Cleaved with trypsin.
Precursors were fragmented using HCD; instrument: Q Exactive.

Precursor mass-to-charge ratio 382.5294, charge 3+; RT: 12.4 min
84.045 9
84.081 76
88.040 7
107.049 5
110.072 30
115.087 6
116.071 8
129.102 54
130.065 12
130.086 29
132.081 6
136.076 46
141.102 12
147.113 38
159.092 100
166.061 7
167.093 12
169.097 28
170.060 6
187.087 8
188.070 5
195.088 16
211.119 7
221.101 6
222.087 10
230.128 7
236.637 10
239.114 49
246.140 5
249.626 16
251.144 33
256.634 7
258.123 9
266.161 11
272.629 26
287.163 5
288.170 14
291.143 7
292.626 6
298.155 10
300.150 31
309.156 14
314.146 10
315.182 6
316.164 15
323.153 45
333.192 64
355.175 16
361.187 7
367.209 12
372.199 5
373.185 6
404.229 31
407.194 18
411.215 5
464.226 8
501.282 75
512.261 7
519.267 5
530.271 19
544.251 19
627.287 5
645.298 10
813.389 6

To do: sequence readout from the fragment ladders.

The neutral mass is 1144.566 Da for the 3+ precursor at m/z 382.5294.

Series: y; read from: C-terminus; start: water plus a proton (19.018):
y1 147.113: +128.095 = K
y2 333.192: +186.079 = W
y3 404.229: +71.037 = A
y4 501.282: +97.053 = P
Last y -> MH+ (whole peptide): 644.29 = an unassigned stretch

b series, N-terminal residue first, counted from a proton (1.007):
b2 239.114: +238.107 = a gap that could be H + T
b3 367.209: +128.095 = K
b4 530.271: +163.062 = Y
b5 645.298: +115.027 = D
b7 813.389: +168.091 = a gap that could be A + P
From the final b ion to the whole peptide (MH+ minus water): 314.17 = a gap that could be K + W

Reading, N- to C-terminus: <gap 238.107>KYDPAWK (unresolved stretches are given as masses).

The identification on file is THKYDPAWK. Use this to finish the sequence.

- TH: calculated 238.107, observed 238.107
Its calculated mass is 1144.567 Da, and the precursor gives 1144.566.

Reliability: 0.99
Peak identities:
mz,ion
84.081,imm. K-NH3
88.040,imm. D
110.072,imm. H
129.102,y1-H2O+
130.086,y1-NH3+
136.076,imm. Y
141.102,int(PA-CO)
147.113,y1+
159.092,imm. W
169.097,int(PA)
211.119,a2+
221.101,b2-H2O+
230.128,int(AW-CO)
239.114,b2+
251.144,y4++
256.634,b4-H2O++
258.123,int(AW)
266.161,int(HK)
314.146,b5-H2O++
315.182,y2-H2O+
316.164,y2-NH3+
323.153,b5++
333.192,y2+
355.175,int(PAW)
367.209,b3+
404.229,y3+
407.194,b7++
501.282,y4+
512.261,b4-H2O+
530.271,b4+
544.251,int(HKYD)
627.287,b5-H2O+
645.298,b5+
813.389,b7+